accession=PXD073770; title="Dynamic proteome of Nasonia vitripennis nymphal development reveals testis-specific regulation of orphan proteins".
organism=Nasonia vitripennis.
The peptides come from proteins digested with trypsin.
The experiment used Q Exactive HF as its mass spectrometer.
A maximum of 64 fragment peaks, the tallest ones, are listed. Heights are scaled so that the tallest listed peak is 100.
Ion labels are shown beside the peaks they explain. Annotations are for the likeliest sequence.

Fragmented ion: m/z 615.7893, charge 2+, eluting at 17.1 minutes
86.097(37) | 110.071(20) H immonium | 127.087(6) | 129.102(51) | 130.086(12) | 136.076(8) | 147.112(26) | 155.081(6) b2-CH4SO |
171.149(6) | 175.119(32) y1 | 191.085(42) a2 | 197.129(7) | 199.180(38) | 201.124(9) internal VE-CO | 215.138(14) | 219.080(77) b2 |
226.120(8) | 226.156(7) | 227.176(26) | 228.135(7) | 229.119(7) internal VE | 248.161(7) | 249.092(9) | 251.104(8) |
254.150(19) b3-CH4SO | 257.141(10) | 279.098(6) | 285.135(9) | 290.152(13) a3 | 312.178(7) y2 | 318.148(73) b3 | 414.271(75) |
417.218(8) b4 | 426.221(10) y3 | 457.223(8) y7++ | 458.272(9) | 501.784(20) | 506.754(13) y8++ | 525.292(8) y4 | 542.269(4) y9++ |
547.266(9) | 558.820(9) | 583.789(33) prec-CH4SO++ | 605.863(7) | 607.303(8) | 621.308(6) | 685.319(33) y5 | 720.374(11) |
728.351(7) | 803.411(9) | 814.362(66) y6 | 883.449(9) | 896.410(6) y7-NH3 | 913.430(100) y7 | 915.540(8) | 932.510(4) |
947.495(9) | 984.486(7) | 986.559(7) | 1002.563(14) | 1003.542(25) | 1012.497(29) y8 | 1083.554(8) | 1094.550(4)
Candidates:
#1 M(ox)AVVEC(cam)VNHR	0.99
Theoretical neutral mass: 1229.5645 Da; Mass error: -0.4 ppm; Backbone bonds with an ion: 9 of 9